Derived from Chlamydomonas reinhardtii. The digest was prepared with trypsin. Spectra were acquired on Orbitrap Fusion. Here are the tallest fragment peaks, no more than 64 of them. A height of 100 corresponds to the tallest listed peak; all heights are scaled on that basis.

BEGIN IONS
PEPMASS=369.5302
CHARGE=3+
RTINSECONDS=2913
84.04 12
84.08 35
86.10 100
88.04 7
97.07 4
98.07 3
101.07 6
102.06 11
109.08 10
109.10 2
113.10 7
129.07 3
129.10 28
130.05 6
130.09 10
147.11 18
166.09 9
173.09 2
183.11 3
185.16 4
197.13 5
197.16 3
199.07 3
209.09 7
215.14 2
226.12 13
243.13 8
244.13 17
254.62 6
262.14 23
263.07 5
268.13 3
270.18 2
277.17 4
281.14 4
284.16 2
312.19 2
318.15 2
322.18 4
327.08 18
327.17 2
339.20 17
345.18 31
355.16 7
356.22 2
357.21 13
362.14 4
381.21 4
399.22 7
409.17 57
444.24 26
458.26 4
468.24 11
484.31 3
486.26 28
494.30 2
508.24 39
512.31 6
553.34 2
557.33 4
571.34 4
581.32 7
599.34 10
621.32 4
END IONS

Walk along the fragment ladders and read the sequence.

For the precursor at m/z 369.5302 in charge state 3+, the neutral mass is 1105.569 Da.

y series, C-terminal residue first, counted from water plus a proton (19.018):
y1 147.11: +128.09 = K
y2 262.14: +115.03 = D
y3 409.17: +147.03 = M(+15.99)
y4 508.24: +99.07 = V
y5 621.32: +113.08 = L/I
The gap from the last y ion to the whole peptide (MH+) is 485.26, which corresponds to a stretch of undetermined residues

With a proton (1.007) as the starting point, the b ladder from the N-terminus reads:
b2 244.13: +243.12 = a gap consistent with D + K, or R + S
b3 357.21: +113.08 = L/I
b4 486.26: +129.05 = E
b5 599.34: +113.08 = L/I

Result: <gap 243.12>LELVM[+15.9949]DK, incomplete where a mass is shown. L stands for leucine or isoleucine, which have the same mass.

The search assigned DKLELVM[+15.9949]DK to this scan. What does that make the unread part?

- DK: calculated 243.122, observed 243.12
The peptide's calculated mass is 1105.569 Da.

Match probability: 99%
Fragment annotation:
y1	147.11
y2	262.14
y3	409.17
y4	508.24
y4 2+	254.62
y5	621.32
b2	244.13
b3	357.21
b4	486.26
b5	599.34
y1-H2O	129.10
y1-NH3	130.09
y3-CH4SO	345.18
y4-CH4SO	444.24
y5-CH4SO	557.33
b2-H2O	226.12
b3-H2O	339.20
b4-H2O	468.24
b5-H2O	581.32
a1	88.04
a4	458.26
a5	571.34
internal LE-CO	215.14
internal LE	243.13
internal M[+15.9949]D	263.07
internal LEL	356.22
internal VM[+15.9949]D	362.14
internal KLEL	484.31
imm(E-H2O)	84.04
imm(K-NH3)	84.08
imm(L/I)	86.10
imm(E)	102.06